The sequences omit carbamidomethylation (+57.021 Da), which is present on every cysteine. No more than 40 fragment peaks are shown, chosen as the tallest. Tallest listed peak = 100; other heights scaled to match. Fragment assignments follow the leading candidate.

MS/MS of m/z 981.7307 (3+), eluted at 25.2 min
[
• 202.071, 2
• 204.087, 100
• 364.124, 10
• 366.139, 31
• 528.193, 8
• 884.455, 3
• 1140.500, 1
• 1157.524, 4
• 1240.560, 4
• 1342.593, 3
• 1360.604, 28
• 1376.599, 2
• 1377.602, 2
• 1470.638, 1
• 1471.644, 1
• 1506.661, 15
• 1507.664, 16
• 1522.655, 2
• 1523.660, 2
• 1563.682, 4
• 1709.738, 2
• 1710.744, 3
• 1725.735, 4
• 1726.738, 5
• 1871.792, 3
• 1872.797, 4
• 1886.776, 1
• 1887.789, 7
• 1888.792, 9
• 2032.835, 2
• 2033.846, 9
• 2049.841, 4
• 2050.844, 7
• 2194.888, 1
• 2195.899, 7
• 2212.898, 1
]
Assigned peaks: none
Shortlist: no reliable match
Precursor neutral mass: 2942.170 Da

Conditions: The analysed material came from Homo sapiens. Peptides were generated by digestion with trypsin. For these measurements the instrument was Q Exactive HF and fragmentation was done by CID.